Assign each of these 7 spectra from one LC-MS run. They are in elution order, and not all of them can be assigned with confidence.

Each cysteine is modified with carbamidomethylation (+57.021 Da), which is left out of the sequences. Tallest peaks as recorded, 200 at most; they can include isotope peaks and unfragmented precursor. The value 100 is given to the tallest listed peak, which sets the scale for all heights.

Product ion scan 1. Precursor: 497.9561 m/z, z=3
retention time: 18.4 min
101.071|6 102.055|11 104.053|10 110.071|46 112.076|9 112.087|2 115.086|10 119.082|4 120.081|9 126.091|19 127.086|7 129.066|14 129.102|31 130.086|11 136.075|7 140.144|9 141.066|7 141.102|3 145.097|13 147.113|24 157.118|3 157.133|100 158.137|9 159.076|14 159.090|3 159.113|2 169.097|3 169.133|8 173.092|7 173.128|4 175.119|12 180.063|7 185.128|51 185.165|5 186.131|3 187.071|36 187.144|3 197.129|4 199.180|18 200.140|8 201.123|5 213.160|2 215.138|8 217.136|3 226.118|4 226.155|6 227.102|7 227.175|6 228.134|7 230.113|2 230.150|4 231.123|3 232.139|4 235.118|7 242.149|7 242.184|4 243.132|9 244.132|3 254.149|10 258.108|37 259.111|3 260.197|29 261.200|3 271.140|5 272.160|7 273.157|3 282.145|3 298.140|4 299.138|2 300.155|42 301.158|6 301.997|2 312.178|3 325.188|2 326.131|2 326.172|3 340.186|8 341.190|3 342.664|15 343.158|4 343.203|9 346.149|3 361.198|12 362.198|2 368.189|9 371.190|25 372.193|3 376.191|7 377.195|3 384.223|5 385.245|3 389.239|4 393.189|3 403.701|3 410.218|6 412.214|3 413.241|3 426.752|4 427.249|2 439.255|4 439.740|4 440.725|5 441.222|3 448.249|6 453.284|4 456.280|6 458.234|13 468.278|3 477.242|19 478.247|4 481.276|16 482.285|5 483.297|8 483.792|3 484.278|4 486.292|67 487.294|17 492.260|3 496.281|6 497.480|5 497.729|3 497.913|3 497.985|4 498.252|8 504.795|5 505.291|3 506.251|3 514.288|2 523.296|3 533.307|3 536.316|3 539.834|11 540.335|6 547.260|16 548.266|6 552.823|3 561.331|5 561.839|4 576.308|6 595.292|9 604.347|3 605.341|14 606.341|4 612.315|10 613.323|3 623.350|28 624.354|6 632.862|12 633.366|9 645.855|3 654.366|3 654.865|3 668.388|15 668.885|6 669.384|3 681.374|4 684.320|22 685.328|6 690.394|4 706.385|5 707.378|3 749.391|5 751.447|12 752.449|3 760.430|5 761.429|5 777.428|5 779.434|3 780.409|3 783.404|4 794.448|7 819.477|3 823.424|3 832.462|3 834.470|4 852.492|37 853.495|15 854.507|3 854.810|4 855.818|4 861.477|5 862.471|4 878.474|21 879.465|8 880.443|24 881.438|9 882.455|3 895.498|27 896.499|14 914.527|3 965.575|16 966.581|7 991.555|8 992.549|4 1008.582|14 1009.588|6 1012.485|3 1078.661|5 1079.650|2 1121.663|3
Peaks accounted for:
* 101.071 = AG-CO internal
* 102.055 = immonium E
* 110.071 = immonium H
* 129.066 = AG internal
* 129.102 = y1-H2O
* 130.086 = y1-NH3
* 147.113 = y1
* 157.133 = a2
* 158.137 = a2 M+1
* 159.076 = GE-CO internal
* 185.128 = b2
* 186.131 = b2 M+1
* 187.071 = GE internal
* 187.144 = IT-CO internal
* 197.129 = IT-H2O internal
* 199.180 = LI-CO internal
* 215.138 = IT internal
* 227.102 = PE internal
* 227.175 = LI internal
* 235.118 = HP internal
* 242.149 = b3
* 242.184 = y2-H2O
* 243.132 = EL internal
* 244.132 = EL internal M+1
* 258.108 = AGE internal
* 259.111 = AGE internal M+1
* 260.197 = y2
* 261.200 = y2 M+1
* 273.157 = TK(carb) internal
* 282.145 = GEL-H2O internal
* 300.155 = GEL internal
* 301.158 = GEL internal M+1
* 312.178 = y5^2
* 340.186 = PEL internal
* 341.190 = PEL internal M+1
* 371.190 = b4
* 372.193 = b4 M+1
* 389.239 = y3
* 413.241 = GELI internal
* 439.740 = y7-NH3^2
* 448.249 = y7^2
* 456.280 = a5
* 468.278 = y4-H2O
* 477.242 = HPEL internal
* 478.247 = HPEL internal M+1
* 484.278 = b5
* 486.292 = y4
* 487.294 = y4 M+1
* 496.281 = y8-NH3^2
* 504.795 = y8^2
* 523.296 = ITK(carb)H internal
* 552.823 = y9-NH3^2
* 561.331 = y9^2
* 605.341 = y5-H2O
* 606.341 = y5-H2O M+1
* 623.350 = y5
* 624.354 = y5 M+1
* 645.855 = y11-NH3^2
* 654.366 = y11^2
* 654.865 = y11^2 M+1
* 681.374 = y12-NH3^2
* 777.428 = y6-NH3
* 794.448 = y6
* 878.474 = y7-NH3
* 895.498 = y7
* 896.499 = y7 M+1
* 991.555 = y8-NH3
* 1008.582 = y8
* 1009.588 = y8 M+1
* 1121.663 = y9
Interpretation: LAGELITK(carb)HPELK
Match confidence: 0.90

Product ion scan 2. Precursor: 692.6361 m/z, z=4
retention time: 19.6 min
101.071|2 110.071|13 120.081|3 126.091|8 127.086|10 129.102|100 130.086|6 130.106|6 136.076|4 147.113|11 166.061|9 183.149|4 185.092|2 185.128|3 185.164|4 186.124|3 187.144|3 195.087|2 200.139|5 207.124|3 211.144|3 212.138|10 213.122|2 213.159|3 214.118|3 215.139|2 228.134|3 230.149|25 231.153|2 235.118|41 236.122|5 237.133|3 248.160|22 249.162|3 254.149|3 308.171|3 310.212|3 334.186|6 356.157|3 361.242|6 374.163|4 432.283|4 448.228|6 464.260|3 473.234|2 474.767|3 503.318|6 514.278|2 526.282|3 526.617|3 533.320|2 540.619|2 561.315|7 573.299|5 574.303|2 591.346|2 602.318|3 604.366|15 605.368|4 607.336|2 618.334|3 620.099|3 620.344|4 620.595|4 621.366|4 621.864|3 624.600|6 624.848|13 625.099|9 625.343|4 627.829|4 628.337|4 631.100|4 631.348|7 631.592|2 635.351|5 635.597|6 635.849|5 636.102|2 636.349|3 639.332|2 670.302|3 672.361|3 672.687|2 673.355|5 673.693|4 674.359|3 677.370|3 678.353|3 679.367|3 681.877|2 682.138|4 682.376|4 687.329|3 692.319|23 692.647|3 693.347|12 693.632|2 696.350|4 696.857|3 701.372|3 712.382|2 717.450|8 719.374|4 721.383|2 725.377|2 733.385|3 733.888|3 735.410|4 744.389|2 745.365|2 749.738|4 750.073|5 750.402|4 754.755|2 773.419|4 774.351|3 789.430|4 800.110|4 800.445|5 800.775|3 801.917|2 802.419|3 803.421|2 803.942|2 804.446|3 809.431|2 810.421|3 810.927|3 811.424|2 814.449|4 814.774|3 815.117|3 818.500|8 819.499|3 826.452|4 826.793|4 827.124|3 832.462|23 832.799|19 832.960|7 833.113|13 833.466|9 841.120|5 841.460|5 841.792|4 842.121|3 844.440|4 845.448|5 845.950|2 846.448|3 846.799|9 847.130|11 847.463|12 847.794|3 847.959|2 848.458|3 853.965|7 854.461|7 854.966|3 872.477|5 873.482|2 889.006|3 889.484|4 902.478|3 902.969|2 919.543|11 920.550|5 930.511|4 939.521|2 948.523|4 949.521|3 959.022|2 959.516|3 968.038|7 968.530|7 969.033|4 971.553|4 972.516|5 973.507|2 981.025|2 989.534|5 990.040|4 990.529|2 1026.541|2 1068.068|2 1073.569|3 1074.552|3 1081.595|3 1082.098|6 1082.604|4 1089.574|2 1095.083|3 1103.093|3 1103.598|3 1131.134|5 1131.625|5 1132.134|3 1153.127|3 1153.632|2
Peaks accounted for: none
Interpretation: unidentified

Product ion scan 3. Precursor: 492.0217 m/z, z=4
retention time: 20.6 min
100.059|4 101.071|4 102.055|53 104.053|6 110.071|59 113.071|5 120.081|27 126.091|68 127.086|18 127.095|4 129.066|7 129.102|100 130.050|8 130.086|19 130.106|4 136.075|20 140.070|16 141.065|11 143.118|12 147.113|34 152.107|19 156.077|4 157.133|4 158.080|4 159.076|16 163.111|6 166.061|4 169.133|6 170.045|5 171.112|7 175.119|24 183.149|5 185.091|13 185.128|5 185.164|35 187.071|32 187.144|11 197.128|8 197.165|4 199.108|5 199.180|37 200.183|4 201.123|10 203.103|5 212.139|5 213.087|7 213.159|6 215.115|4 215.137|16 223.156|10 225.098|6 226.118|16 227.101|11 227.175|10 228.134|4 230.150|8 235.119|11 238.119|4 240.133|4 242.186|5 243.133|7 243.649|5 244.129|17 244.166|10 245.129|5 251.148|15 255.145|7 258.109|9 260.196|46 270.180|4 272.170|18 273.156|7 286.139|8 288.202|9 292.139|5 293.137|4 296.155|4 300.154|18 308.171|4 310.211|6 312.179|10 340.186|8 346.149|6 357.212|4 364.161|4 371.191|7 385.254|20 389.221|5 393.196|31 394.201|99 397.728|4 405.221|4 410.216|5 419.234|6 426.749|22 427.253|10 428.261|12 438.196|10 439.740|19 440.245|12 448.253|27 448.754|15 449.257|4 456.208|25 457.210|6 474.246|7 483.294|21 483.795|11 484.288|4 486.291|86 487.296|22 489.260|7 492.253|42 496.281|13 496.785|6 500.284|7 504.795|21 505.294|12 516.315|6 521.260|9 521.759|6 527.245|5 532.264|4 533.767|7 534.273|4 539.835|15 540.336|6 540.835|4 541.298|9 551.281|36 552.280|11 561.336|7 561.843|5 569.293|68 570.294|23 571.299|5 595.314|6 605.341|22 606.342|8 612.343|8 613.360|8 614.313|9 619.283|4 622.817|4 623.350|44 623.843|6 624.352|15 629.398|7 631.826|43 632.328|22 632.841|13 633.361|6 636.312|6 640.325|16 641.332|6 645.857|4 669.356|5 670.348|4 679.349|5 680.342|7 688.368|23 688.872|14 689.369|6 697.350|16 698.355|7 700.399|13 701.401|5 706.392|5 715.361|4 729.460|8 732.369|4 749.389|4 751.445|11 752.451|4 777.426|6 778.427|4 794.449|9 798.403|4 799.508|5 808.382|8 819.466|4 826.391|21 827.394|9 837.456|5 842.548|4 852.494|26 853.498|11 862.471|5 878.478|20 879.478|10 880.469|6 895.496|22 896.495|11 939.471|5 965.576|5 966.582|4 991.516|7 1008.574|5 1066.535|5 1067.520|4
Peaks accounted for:
* 102.055 = a1
* 110.071 = immonium H
* 129.102 = y1-H2O
* 130.086 = y1-NH3
* 130.106 = y1-H2O M+1
* 147.113 = y1
* 203.103 = a2
* 213.087 = b2-H2O
* 242.186 = y2-H2O
* 243.649 = y4^2
* 258.109 = AGE internal
* 260.196 = y2
* 300.154 = GEL internal
* 312.179 = y5^2
* 340.186 = PEL internal
* 346.149 = HPE-H2O internal
* 357.212 = DKL internal
* 364.161 = HPE internal
* 371.191 = LAGE internal
* 397.728 = y6^2
* 410.216 = TK(carb)H internal
* 439.740 = y7-NH3^2
* 440.245 = y7-NH3^2 M+1
* 448.253 = y7^2
* 448.754 = y7^2 M+1
* 449.257 = y7^2 M+2
* 456.208 = b4-H2O
* 457.210 = b4-H2O M+1
* 486.291 = y4
* 487.296 = y4 M+1
* 496.281 = y8-NH3^2
* 496.785 = y8-NH3^2 M+1
* 504.795 = y8^2
* 505.294 = y8^2 M+1
* 561.336 = y9^2
* 561.843 = y9^2 M+1
* 569.293 = b15^3
* 605.341 = y5-H2O
* 606.342 = y5-H2O M+1
* 623.350 = y5
* 624.352 = y5 M+1
* 640.325 = b6-H2O
* 641.332 = b6-H2O M+1
* 645.857 = y11-NH3^2
* 697.350 = b7-H2O
* 698.355 = b7-H2O M+1
* 715.361 = b7
* 777.426 = y6-NH3
* 778.427 = y6-NH3 M+1
* 794.449 = y6
* 826.391 = b8-H2O
* 827.394 = b8-H2O M+1
* 878.478 = y7-NH3
* 879.478 = y7-NH3 M+1
* 895.496 = y7
* 896.495 = y7 M+1
* 939.471 = b9-H2O
* 1008.574 = y8
Interpretation: ETDKLAGELITK(carb)HPELK
Match confidence: 0.85
Other candidates: anything else (prob. 0.15)

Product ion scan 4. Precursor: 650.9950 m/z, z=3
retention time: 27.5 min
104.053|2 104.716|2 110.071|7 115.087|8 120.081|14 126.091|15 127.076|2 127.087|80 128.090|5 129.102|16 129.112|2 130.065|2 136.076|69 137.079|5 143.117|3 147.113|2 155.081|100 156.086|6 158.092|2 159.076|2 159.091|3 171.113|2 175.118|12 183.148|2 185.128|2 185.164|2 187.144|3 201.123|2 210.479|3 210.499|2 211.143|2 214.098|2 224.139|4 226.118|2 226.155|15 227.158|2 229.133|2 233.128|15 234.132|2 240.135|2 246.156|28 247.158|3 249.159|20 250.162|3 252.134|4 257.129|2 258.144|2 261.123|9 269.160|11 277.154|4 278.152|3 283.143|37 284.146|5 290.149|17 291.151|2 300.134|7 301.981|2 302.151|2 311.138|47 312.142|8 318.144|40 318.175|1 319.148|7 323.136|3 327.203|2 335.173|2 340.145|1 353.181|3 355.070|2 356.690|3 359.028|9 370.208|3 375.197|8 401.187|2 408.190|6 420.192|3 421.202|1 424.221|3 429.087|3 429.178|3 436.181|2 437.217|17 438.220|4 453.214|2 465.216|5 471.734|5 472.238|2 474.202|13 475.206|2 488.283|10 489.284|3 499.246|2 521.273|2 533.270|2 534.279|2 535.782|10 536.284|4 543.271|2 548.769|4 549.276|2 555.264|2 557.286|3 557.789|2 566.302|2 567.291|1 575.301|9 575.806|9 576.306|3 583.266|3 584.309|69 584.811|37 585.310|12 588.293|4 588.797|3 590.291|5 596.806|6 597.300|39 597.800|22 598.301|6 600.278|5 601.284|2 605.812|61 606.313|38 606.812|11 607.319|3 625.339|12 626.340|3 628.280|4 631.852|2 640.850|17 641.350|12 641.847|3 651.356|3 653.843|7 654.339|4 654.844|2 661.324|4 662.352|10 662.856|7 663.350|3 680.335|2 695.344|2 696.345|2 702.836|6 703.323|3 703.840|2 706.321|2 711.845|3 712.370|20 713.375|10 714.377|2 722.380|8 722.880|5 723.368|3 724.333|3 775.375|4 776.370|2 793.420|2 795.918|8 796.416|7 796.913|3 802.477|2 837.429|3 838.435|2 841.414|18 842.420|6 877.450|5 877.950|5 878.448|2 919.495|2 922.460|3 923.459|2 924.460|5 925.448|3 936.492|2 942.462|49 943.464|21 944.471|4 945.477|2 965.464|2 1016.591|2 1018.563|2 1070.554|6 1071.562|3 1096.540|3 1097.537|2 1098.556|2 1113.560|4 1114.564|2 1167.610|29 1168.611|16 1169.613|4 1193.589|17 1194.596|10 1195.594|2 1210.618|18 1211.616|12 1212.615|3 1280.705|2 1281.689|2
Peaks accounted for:
* 110.071 = immonium H
* 120.081 = immonium F
* 127.087 = a2
* 128.090 = a2 M+1
* 129.112 = immonium R
* 136.076 = immonium Y
* 137.079 = immonium Y M+1
* 155.081 = b2
* 156.086 = b2 M+1
* 158.092 = y1-NH3
* 175.118 = y1
* 183.148 = LP-CO internal
* 211.143 = LP internal
* 229.133 = y2-NH3
* 233.128 = PY-CO internal
* 234.132 = PY-CO internal M+1
* 246.156 = y2
* 247.158 = y2 M+1
* 249.159 = YL-CO internal
* 250.162 = YL-CO internal M+1
* 261.123 = PY internal
* 269.160 = PK(carb) internal
* 277.154 = YL internal
* 283.143 = YF-CO internal
* 284.146 = YF-CO internal M+1
* 290.149 = a3
* 291.151 = a3 M+1
* 300.134 = b3-H2O
* 311.138 = YF internal
* 312.142 = YF internal M+1
* 318.144 = b3
* 319.148 = b3 M+1
* 356.690 = y6^2
* 370.208 = PK(carb)T internal
* 375.197 = y3
* 408.190 = PYF internal
* 424.221 = FYL internal
* 437.217 = a4
* 438.220 = a4 M+1
* 465.216 = b4
* 471.734 = y8^2
* 472.238 = y8^2 M+1
* 474.202 = YFY internal
* 475.206 = YFY internal M+1
* 488.283 = y4
* 489.284 = y4 M+1
* 521.273 = FYLP internal
* 548.769 = y9-NH3^2
* 549.276 = y9-NH3^2 M+1
* 557.286 = y9^2
* 557.789 = y9^2 M+1
* 596.806 = y10-H2O^2
* 597.300 = y10-NH3^2
* 597.800 = y10-NH3^2 M+1
* 598.301 = y10-NH3^2 M+2
* 600.278 = a5
* 601.284 = a5 M+1
* 605.812 = y10^2
* 606.313 = y10^2 M+1
* 606.812 = y10^2 M+2
* 607.319 = y10^2 M+3
* 625.339 = y5
* 626.340 = y5 M+1
* 628.280 = b5
* 653.843 = y11-NH3^2
* 654.339 = y11-NH3^2 M+1
* 654.844 = y11-NH3^2 M+2
* 662.352 = y11^2
* 662.856 = y11^2 M+1
* 695.344 = y6-NH3
* 712.370 = y6
* 713.375 = y6 M+1
* 714.377 = y6 M+2
* 841.414 = y7
* 842.420 = y7 M+1
* 924.460 = y8-H2O
* 942.462 = y8
* 943.464 = y8 M+1
* 944.471 = y8 M+2
* 945.477 = y8 M+3
* 1096.540 = y9-NH3
* 1097.537 = y9-NH3 M+1
* 1113.560 = y9
* 1114.564 = y9 M+1
* 1193.589 = y10-NH3
* 1194.596 = y10-NH3 M+1
* 1195.594 = y10-NH3 M+2
* 1210.618 = y10
* 1211.616 = y10 M+1
* 1212.615 = y10 M+2
Interpretation: GPYFYLPK(carb)TESHLEAR
Match confidence: 0.90

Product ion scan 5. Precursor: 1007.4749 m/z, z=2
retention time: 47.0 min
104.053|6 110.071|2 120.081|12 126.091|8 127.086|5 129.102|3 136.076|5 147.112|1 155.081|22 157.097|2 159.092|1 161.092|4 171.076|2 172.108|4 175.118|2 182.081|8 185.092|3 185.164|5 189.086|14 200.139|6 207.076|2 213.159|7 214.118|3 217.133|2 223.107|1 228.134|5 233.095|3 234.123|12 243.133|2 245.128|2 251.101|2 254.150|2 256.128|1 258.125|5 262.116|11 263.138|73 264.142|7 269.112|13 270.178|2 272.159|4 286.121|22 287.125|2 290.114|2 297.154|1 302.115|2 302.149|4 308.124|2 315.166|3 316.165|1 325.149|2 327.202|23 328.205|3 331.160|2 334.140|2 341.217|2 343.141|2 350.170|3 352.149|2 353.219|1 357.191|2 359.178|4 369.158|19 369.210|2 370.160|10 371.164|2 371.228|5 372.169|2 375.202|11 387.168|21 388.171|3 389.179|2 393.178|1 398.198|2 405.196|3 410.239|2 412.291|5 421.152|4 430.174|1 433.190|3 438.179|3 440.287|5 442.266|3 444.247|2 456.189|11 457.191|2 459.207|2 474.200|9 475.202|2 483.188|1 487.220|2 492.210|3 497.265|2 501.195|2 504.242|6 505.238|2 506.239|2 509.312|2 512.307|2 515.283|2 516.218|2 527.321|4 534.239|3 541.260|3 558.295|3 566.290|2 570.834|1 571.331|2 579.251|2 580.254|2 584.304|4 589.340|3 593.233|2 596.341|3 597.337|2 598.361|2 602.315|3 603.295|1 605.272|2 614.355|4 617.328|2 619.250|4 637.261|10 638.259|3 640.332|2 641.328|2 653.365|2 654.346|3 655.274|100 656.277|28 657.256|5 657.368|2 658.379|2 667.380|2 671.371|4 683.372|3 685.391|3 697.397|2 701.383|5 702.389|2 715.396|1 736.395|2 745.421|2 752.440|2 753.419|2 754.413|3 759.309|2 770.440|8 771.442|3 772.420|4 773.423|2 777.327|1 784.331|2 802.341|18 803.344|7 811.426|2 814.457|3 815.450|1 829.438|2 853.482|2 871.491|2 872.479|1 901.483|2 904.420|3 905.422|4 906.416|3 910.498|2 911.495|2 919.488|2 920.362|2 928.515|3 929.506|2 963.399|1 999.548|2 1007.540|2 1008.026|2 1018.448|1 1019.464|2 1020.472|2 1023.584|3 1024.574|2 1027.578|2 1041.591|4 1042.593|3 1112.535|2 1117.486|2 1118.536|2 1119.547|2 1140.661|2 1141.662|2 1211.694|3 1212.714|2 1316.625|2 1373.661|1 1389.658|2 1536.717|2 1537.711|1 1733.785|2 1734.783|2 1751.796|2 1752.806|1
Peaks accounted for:
* 110.071 = immonium H
* 120.081 = immonium F
* 136.076 = immonium Y
* 234.123 = a2
* 245.128 = y2-H2O
* 262.116 = b2
* 263.138 = y2
* 264.142 = y2 M+1
* 350.170 = y3
* 357.191 = b3-H2O
* 375.202 = b3
* 389.179 = y4-H2O
* 487.220 = b4-NH3
* 504.242 = b4
* 617.328 = b5
* 1112.535 = b10
* 1316.625 = b12
* 1373.661 = b13
* 1536.717 = b14
* 1537.711 = b14 M+1
* 1733.785 = b17-H2O
* 1734.783 = b17-H2O M+1
* 1751.796 = b17
* 1752.806 = b17 M+1
Interpretation: NFLELATGEHGFGYAGSPF
Match confidence: 0.35
Other candidates: anything else (prob. 0.65)

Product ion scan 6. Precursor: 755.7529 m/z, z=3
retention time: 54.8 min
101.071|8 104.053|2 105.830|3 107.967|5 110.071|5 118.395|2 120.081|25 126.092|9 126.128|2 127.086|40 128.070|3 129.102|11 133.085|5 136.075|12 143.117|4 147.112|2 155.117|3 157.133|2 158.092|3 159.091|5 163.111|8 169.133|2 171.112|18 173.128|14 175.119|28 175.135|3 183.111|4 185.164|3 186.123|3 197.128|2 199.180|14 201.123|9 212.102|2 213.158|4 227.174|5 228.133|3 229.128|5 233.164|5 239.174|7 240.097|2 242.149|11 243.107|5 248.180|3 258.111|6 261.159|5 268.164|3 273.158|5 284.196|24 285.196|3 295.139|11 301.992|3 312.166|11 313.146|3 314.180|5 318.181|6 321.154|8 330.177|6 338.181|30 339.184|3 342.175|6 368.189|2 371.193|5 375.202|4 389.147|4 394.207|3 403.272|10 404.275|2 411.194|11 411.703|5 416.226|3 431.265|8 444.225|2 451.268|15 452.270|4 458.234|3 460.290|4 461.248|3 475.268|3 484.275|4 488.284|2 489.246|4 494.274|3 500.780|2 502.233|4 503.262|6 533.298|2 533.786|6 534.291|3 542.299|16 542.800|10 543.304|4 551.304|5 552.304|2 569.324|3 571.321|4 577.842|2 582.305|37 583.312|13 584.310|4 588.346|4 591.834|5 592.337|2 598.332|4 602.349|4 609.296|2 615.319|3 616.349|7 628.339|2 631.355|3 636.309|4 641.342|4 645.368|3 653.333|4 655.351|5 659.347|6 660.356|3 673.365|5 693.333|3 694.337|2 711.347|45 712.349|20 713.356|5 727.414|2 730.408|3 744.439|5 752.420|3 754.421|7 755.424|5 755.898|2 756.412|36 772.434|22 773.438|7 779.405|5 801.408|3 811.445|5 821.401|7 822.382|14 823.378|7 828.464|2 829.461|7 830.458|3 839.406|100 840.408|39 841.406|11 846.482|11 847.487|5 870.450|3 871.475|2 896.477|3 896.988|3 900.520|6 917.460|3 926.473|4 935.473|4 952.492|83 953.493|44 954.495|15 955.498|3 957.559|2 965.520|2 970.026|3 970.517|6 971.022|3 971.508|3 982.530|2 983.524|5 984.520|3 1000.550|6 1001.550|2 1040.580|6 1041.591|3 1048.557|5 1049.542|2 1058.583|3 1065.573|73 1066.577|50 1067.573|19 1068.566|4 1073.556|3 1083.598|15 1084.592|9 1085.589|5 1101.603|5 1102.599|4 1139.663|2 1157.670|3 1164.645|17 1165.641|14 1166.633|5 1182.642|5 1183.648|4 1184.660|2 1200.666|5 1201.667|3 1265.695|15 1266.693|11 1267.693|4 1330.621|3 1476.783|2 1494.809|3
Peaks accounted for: none
Interpretation: no peptide assigned

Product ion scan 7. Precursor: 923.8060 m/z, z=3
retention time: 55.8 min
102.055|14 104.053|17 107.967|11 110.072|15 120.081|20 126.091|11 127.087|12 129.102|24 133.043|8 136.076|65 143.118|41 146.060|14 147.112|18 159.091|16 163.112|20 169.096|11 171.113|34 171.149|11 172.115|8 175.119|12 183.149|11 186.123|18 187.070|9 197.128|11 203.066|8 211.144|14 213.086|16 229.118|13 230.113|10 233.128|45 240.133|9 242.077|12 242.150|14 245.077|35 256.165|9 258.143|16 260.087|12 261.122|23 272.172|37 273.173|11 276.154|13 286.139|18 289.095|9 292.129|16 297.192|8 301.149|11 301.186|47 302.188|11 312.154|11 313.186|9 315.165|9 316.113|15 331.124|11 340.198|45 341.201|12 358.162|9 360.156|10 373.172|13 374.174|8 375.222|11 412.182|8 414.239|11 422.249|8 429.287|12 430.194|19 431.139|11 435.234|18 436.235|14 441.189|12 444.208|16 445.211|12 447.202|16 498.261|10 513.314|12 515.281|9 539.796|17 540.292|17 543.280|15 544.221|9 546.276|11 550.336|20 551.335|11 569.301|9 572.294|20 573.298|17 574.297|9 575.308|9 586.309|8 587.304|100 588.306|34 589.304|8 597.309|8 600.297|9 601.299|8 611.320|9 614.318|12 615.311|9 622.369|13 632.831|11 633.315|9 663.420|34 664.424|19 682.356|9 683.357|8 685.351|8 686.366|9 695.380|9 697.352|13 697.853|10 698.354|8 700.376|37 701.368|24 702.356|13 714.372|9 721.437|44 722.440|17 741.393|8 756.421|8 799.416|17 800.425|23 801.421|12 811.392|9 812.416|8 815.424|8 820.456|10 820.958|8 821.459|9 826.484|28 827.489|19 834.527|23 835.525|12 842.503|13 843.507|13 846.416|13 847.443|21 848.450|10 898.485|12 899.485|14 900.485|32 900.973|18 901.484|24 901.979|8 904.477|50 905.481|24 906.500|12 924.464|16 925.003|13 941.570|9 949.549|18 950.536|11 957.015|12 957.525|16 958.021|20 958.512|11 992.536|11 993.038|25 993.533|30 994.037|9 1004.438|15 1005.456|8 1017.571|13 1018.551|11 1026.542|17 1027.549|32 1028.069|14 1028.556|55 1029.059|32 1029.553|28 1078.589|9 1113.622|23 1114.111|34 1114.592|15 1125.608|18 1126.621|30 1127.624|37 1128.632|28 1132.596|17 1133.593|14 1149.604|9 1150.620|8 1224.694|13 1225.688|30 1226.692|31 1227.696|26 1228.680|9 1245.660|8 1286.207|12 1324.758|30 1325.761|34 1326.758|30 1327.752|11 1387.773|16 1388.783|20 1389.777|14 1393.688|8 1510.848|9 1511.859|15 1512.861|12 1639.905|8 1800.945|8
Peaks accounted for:
* 102.055 = immonium E
* 104.053 = immonium M
* 110.072 = immonium H
* 120.081 = immonium F
* 129.102 = y1-H2O
* 147.112 = y1
* 258.143 = y2-H2O
* 276.154 = y2
* 286.139 = DLG internal
* 312.154 = PDV internal
* 316.113 = DEA internal
* 358.162 = LDE internal
* 360.156 = MLD internal
* 374.174 = EML internal
* 375.222 = y3
* 422.249 = b3
* 431.139 = DEAD internal
* 539.796 = b9^2
* 569.301 = y5-H2O
* 575.308 = b10^2
* 587.304 = y5
* 588.306 = y5 M+1
* 589.304 = y5 M+2
* 622.369 = b5
* 632.831 = b11^2
* 697.352 = b12^2
* 697.853 = b12^2 M+1
* 698.354 = b12^2 M+2
* 700.376 = y6
* 721.437 = b6
* 722.440 = b6 M+1
* 834.527 = b7
* 835.525 = b7 M+1
* 846.416 = y15^2
* 847.443 = y7
* 848.450 = y7 M+1
* 904.477 = y8
* 905.481 = y8 M+1
* 949.549 = b8
* 1017.571 = y9
* 1078.589 = b9
* 1114.592 = y10-H2O
* 1132.596 = y10
* 1133.593 = y10 M+1
* 1149.604 = b10
* 1245.660 = y11
* 1393.688 = b12
Interpretation: HIK(carb)SLVLDEADEMLDLGFLPDVEK
Match confidence: 0.85
Other candidates: anything else (prob. 0.15)

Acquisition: Origin (species): Streptomyces coelicolor. Digestion enzyme: trypsin. Instrument: Q Exactive HF-X, HCD.